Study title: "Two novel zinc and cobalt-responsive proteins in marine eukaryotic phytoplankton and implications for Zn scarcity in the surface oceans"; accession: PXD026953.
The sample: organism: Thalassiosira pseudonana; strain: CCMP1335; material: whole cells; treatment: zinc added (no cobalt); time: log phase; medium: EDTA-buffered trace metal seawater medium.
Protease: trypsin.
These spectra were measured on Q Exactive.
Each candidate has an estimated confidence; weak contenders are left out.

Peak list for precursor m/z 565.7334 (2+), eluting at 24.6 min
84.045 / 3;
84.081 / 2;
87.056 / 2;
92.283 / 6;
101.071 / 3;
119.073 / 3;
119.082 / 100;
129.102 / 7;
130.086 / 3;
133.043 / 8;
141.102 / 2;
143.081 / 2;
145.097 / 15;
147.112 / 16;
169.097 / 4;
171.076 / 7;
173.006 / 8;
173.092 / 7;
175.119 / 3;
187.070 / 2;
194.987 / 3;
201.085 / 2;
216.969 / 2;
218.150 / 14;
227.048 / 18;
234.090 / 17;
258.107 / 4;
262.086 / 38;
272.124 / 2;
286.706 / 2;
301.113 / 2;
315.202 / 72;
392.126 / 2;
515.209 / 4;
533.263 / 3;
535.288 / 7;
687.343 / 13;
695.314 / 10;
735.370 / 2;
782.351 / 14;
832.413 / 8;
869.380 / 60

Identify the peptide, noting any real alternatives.
TC[Carbamidomethyl]SSC[Carbamidomethyl]GYPAK 0.99

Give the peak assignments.
imm K-NH3	84.081
y1-H2O	129.102
y1-NH3	130.086
imm C(cam)	133.043
internal PA-CO	141.102
y1	147.112
internal PA	169.097
y2	218.150
a2	234.090
b2	262.086
y3	315.202
internal SSC[Carbamidomethyl]G	392.126
y9(2+)	515.209
y5	535.288
y6	695.314
y7	782.351
y8	869.380

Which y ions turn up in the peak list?
y1, y2, y3, y5, y6, y7, y8 and y9.

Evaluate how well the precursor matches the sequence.
We calculate m/z 565.7339, so the error is -0.9 ppm.

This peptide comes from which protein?
Ribosomal protein L37 (RL37A, B8C231, Thalassiosira pseudonana), residues 33 to 42; the same sequence is also encoded elsewhere (other genes: 1).

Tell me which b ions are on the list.
b2.